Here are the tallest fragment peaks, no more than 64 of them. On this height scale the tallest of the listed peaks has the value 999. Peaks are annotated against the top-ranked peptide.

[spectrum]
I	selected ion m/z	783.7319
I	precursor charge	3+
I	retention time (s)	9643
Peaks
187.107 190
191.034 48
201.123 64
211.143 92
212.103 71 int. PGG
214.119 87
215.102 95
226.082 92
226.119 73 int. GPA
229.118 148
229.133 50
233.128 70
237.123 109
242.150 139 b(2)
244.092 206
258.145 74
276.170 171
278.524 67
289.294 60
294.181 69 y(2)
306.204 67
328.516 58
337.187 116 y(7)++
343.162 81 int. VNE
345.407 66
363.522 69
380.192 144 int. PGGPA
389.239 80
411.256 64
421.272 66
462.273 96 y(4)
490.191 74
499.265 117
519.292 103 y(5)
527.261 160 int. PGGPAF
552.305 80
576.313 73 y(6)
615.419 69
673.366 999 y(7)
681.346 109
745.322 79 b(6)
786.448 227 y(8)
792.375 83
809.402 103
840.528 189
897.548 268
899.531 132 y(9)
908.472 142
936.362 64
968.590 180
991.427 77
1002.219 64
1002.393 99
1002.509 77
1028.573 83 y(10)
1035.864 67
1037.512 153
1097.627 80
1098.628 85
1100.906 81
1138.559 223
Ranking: {"LQMENEYTVVNEIIPGGPAFK": "99%"}
Modifications: none | Formula: C106H165N25O33S | Error: +0.7 ppm | Bonds covered: 10 of 20 | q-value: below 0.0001 | Observed mass: 2348.174 Da | Residues the ladder does not order: L1-Q2, M3-E6, Y7-N11, P18-A19, F20-K21
Another precursor seems to contribute: FKTPIFSGATYTEVQEYLEK (3+), giving 276.170 is b(2), 389.239 is y(3), 552.305 is y(4), 681.346 is y(5), 809.402 is y(6), 908.472 is y(7), 1037.512 is y(8), 1138.559 is y(9)

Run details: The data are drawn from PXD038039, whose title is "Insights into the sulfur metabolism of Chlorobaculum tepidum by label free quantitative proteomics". The sample was prepared from Chlorobaculum tepidum TLS. The sample: material: whole cell lysate; time: 20 hours post incubation. Enzyme used for proteolysis: trypsin. Fragmentation was done with HCD.